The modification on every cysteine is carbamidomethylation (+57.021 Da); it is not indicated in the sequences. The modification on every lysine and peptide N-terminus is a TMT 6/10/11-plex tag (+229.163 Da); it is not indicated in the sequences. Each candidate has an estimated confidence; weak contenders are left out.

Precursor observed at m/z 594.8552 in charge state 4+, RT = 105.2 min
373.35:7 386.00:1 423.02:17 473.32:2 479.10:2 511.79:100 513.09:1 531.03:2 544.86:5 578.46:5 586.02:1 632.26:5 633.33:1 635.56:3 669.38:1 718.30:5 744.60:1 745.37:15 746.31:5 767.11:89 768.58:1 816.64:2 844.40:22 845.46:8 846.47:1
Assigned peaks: 578.46 y6++ | 767.11 y9++ +PVT[Phospho] | 544.86 y10+++ +V | 632.26 b4 | 745.37 b5 +L | 373.35 b5++ | 844.40 b6 +V | 423.02 b6++ | 511.79 y9+++ or b8-H2O++ | 633.33 b4 iso1 | 746.31 b5 iso1 | 845.46 b6 iso1
Proposed sequence: LSAMLVPVT[Phospho]PEVKPK, high, 99%
Calculated mass: 2375.3872 Da
Precursor error: +1.9 ppm
Protein: High mobility group nucleosome-binding domain-containing protein 5 (HMGN5, P82970)
Residues: 23-37
Precursor neutral mass: 2375.392 Da
Residues whose order the peaks leave open: L1-M4, P7-T9, P10-K15

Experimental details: The sample was obtained from Homo sapiens. Sample conditions: strain: HEK293T; material: cells; extract: phosphopeptide enrichment (Fe-NTA); fraction: 1. Proteolysis: trypsin. MS instrument: Orbitrap Fusion Lumos | fragmentation: CID. Low-resolution MS/MS; allow 0.5 m/z on fragment masses.